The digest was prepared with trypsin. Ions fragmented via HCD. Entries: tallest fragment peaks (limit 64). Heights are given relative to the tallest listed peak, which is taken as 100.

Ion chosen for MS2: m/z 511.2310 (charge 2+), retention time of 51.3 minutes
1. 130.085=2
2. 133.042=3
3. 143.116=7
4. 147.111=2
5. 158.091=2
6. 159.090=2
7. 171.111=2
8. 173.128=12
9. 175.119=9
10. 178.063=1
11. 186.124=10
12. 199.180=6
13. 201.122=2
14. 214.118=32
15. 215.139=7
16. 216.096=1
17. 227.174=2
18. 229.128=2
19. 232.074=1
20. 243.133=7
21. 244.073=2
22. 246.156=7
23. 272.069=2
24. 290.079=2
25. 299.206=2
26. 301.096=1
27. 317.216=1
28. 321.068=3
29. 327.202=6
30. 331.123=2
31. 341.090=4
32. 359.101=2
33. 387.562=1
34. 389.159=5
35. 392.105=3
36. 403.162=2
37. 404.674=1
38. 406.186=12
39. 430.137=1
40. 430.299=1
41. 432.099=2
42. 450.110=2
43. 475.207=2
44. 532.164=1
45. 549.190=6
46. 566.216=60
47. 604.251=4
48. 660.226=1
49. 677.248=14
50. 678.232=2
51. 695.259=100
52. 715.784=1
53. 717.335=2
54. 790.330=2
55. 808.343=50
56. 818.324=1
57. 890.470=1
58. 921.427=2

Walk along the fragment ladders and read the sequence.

Precursor at m/z 511.2310 and 2+, hence neutral mass 1020.447 Da.

y ladder, starting at 19.018 for water plus a proton, read from the C-terminus:
y1 175.119: +156.101 = R
y2 246.156: +71.037 = A
y3 406.186: +160.030 = C(+57.02)
y4 566.216: +160.030 = C(+57.02)
y5 695.259: +129.043 = E
y6 808.343: +113.084 = L/I
y7 921.427: +113.084 = L/I
Subtracting the last y ion from MH+: 100.03 = G with the terminal +43.01

b ions: N-terminus first, starting mass one proton (1.007):
b2 214.118: +213.111 = a gap that may be G + R, or N + V (this step gives no order)
b3 327.202: +113.084 = L/I

The match is the peptide (+43.01)-GLLEC(+57.02)C(+57.02)AR. Its calculated mass is 1020.448 Da. These steps cannot tell L from I.

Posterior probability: 0.99
Annotation:
133.042	imm. C(cam)
158.091	y1-NH3
175.119	y1
186.124	a2
199.180	int(LL-CO)
214.118	b2
215.139	int(LE-CO)
227.174	int(LL)
229.128	y2-NH3
232.074	int(C(+57.02)A)
243.133	int(LE)
246.156	y2
272.069	int(EC(+57.02)-H2O)
290.079	int(EC(+57.02))
299.206	a3
321.068	int(C(+57.02)C(+57.02))
327.202	b3
389.159	y3-NH3
392.105	int(C(+57.02)C(+57.02)A)
403.162	int(LEC(+57.02))
404.674	y6²⁺
406.186	y3
432.099	int(EC(+57.02)C(+57.02)-H2O)
450.110	int(EC(+57.02)C(+57.02))
549.190	y4-NH3
566.216	y4
677.248	y5-H2O
678.232	y5-NH3
695.259	y5
790.330	y6-H2O
808.343	y6
921.427	y7